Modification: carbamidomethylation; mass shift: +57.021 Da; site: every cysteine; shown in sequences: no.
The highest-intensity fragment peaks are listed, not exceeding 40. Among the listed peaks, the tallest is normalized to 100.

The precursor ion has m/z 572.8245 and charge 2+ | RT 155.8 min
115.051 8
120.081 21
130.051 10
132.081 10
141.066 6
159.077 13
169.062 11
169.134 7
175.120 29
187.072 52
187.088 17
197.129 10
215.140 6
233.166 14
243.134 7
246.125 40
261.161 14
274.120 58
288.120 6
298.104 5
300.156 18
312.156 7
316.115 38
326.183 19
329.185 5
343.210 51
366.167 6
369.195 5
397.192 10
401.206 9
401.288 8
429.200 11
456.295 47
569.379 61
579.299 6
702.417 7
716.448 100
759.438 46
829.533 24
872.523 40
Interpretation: Q[Deamidated]GEIFLLPAR - 0.99
Chemical formula: C53H85N13O15
Theoretical neutral mass: 1143.6288 Da
Precursor error: +4.9 ppm
Source protein: 3-hydroxyanthranilate 3,4-dioxygenase (HAAO, P46952)
Neutral mass: 1143.634 Da
Labelled peaks: 175.120 -> y1+ | 343.210 -> y3+ | 456.295 -> y4+ | 569.379 -> y5+ | 716.448 -> y6+ | 829.533 -> y7+ | 187.072 -> b2+ | 316.115 -> b3+ | 429.200 -> b4+ | 326.183 -> y3-NH3+ | 169.062 -> b2-H2O+ | 298.104 -> b3-H2O+ | 159.077 -> a2+ | 288.120 -> a3+ | 401.206 -> a4+ | 215.140 -> internal EI-CO | 233.166 -> internal IF-CO | 243.134 -> internal EI | 261.161 -> internal IF | 300.156 -> internal GEI | 120.081 -> immonium F

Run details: The sample originates from Homo sapiens. Experimental condition: method: Q Exactive, LC-MS/MS. Digested with trypsin. The experiment used HCD for fragmentation.